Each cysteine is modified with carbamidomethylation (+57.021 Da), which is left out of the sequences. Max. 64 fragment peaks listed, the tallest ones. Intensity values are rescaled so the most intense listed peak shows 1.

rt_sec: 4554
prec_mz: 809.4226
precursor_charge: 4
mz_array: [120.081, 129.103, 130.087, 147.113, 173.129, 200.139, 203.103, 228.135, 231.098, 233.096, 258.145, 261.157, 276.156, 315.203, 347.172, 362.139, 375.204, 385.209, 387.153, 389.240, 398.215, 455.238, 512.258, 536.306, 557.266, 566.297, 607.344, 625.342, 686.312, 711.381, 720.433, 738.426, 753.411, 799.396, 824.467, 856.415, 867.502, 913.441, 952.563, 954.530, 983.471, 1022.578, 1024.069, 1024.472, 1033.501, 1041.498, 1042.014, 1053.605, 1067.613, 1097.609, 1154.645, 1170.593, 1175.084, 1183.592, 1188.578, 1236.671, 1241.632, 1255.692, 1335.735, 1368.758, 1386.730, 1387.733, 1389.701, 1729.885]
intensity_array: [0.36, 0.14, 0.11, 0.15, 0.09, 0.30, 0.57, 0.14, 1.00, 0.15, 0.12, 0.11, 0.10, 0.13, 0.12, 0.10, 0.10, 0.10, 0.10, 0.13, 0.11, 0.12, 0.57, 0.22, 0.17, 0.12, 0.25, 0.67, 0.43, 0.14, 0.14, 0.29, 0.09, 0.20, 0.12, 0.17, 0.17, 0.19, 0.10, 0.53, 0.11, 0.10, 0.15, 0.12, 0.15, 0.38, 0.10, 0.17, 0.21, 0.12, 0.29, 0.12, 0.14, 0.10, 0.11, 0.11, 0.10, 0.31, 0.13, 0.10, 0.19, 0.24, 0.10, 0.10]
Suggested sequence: (+43.01)-RLEDELGGQFLDLSLHDTVTTLILGGHNK - 0.99
Chemical formula: C141H228N40O47 | Precursor error: -2.1 ppm | Matched intensity: 50% | Bonds covered: 19 of 28 | Precursor neutral mass: 3233.661 Da | Order not shown by the fragments: R1-D4, L11-L15, D17-T18, T21-L22
Annotation:
ion	m/z
y1	147.113
y2	261.157
y3	398.215
y4	455.238
y5	512.258
y6	625.342
y7	738.426
y9	952.563
y10	1053.605
y13	1368.758
y14 2+	753.411
y19 2+	1024.069
y20 2+	1097.609
b4	557.266
b5	686.312
b6	799.396
b7	856.415
b8	913.441
b9	1041.498
b10	1188.578
b15	1729.885
b18 2+	1042.014
y1-H2O	129.103
y1-NH3	130.087
b9-NH3	1024.472
b18-NH3 2+	1033.501
b21-H2O 2+	1183.592
int. TT	203.103
int. LGG	228.135
imm F	120.081

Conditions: The sample comes from Homo sapiens. Experimental condition: clinical group: histologically normal; time: adult; material: CD4+ T cells; extract: basic reversed-phase peptide fractionation; method: basic reversed-phase fractionation, LTQ Orbitrap Elite; fraction: 02. The proteins underwent trypsin digestion. Fragmentation by HCD.